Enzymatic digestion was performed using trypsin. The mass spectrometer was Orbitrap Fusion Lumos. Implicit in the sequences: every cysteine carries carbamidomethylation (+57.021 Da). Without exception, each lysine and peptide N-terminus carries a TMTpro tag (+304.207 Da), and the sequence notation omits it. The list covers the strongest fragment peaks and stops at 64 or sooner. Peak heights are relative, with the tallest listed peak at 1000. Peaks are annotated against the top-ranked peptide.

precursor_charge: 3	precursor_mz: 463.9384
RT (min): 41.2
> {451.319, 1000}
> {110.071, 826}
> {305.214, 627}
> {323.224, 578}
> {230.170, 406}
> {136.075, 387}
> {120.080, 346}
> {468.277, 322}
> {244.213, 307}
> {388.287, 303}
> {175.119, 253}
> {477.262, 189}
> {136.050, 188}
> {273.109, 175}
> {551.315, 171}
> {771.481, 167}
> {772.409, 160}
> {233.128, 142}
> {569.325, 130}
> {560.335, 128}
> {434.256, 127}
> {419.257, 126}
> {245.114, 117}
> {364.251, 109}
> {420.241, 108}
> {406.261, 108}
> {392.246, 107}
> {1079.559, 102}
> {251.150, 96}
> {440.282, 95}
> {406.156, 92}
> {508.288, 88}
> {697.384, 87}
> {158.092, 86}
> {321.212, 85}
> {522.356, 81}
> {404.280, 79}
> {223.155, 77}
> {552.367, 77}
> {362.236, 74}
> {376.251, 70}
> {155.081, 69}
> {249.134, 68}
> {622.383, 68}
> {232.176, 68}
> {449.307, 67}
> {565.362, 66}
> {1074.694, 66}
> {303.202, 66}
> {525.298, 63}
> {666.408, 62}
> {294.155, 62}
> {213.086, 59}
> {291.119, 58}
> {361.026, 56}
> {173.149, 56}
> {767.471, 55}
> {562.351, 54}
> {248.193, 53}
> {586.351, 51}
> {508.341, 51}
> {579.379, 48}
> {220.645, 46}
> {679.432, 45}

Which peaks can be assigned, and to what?
y1 451.319, whole tag 305.214, imm. Y 136.075, b1 468.277, b2-H2O 551.315, b2 569.325, a1 440.282, b3 697.384, y3 622.383, y2 565.362

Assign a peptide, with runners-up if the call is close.
YTQAGNK
Chance of being right: 0.99

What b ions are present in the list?
b1, b2 and b3.

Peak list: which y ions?
y1, y2 and y3.

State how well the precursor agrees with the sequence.
Expected m/z 463.9376; deviation +1.8 ppm.